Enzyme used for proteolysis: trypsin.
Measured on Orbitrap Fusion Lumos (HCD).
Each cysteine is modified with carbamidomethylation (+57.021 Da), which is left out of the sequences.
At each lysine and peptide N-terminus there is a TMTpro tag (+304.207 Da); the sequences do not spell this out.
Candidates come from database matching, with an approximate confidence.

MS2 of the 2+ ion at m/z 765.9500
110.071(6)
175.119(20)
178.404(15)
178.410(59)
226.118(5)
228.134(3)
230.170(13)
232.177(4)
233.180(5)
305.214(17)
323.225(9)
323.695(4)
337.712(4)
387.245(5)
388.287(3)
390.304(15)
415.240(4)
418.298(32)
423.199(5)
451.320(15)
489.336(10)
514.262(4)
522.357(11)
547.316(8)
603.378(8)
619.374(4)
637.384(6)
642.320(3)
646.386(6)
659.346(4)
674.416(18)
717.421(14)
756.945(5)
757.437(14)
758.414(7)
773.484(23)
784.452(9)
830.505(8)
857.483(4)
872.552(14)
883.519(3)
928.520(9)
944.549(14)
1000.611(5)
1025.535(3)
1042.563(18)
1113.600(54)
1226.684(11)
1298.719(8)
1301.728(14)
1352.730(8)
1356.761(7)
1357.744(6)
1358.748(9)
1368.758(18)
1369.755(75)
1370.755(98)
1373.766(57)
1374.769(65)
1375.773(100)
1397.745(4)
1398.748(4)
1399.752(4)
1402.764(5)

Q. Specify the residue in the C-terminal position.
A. The residue is arginine (R).

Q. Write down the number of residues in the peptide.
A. Peptide length = 11 residues.

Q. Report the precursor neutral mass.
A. The value is 1529.885 Da, the product of (m/z − 1.00728) and 2.

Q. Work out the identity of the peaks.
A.
175.119,y(1)
659.346,y(5)
758.414,y(6)
857.483,y(7)
928.520,y(8)
1042.563,y(9)
1113.600,y(10)
418.298,b(1)
489.336,b(2)
603.378,b(3)
674.416,b(4)
773.484,b(5)
872.552,b(6)
1000.611,b(7)
514.262,y(4)-NH3
642.320,y(5)-NH3
1025.535,y(9)-NH3
390.304,a(1)
756.945,precursor-H2O(2+)
757.437,precursor-NH3(2+)
305.214,whole tag

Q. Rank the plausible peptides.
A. IANAVVQNLER
Probability correct: 99%

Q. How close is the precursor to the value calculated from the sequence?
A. The calculated m/z equals 765.9498; accordingly, the error equals +0.3 ppm.

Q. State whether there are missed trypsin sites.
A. None were missed.

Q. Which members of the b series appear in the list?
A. b1, b2, b3, b4, b5, b6 and b7.